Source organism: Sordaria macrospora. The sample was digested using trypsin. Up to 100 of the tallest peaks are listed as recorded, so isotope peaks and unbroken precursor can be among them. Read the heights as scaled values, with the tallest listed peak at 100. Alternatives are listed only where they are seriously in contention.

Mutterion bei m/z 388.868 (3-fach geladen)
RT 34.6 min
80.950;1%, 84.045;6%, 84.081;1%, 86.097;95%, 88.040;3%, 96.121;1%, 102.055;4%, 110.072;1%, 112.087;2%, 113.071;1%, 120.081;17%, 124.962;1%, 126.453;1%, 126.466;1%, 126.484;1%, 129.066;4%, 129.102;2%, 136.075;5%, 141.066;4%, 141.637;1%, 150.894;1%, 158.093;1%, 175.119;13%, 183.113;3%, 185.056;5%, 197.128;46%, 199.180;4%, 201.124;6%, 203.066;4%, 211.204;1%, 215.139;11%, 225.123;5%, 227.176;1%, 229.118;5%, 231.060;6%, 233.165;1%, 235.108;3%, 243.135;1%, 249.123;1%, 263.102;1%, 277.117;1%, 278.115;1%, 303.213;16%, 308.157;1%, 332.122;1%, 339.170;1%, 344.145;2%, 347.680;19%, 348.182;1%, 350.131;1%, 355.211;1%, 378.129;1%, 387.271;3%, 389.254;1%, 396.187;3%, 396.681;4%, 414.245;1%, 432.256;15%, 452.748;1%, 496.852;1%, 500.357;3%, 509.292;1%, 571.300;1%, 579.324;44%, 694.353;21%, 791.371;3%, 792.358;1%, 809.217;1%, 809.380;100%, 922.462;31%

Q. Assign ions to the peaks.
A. 809.380 = y6, 86.097 = imm(L/I), 579.324 = y4, 922.462 = y7, 694.353 = y5, 347.680 = y5^2, 120.081 = imm(F), 303.213 = y2, 432.256 = y3, 175.119 = y1, 215.139 = a2, 84.045 = imm(E-H2O), 231.060 = int DD, 201.124 = int ID-CO, 229.118 = int ID, 225.123 = b2-H2O, 199.180 = int LI-CO, 396.681 = y6-NH3^2, 203.066 = int DD-CO, 102.055 = a1, 235.108 = int DF-CO, 396.187 = y6-H2O^2, 88.040 = imm(D), 791.371 = y6-H2O, 344.145 = int IDD, 112.087 = imm(R-NH3), 792.358 = y6-NH3, 348.182 = y5^2 iso1, 339.170 = y5-NH3^2, 277.117 = int FE, 378.129 = int DDF, 243.135 = b2, 263.102 = int DF, 84.081 = imm(K-NH3), 414.245 = y3-H2O, 308.157 = y7^3, 158.093 = y1-NH3, 249.123 = int FE-CO, 227.176 = int LI

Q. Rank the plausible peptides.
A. ELIDDFEKR, probability 99%